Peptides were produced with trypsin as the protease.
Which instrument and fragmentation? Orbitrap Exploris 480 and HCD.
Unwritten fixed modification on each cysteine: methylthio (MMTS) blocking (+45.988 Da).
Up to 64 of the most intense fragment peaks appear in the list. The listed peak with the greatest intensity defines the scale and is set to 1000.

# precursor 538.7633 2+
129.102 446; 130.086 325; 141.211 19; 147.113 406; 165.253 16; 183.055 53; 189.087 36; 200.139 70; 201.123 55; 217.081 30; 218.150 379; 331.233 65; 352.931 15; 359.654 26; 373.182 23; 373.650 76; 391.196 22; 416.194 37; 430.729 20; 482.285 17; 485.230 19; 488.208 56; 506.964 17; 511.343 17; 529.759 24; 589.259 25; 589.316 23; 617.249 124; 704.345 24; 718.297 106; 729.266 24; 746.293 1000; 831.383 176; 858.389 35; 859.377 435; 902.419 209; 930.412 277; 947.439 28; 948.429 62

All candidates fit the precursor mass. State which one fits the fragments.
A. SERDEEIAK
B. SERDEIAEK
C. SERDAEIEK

Which one? A, SERDEEIAK. Matched b and y ion counts: 14 for A, 9 for B and 8 for C.

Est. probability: 0.99
Interpreted peaks: y1-H2O+ at 129.102, y1-NH3+ at 130.086, y1+ at 147.113, a2+ at 189.087, y2-H2O+ at 200.139, y2-NH3+ at 201.123, b2+ at 217.081, y2+ at 218.150, y3+ at 331.233, b3+ at 373.182, b6++ at 373.650, y7++ at 430.729, b4+ at 488.208, precursor-H2O++ at 529.759, a5+ at 589.259, y5+ at 589.316, b5+ at 617.249, y6+ at 704.345, a6+ at 718.297, b6-NH3+ at 729.266, b6+ at 746.293, a7+ at 831.383, b7+ at 859.377, a8+ at 902.419, b8+ at 930.412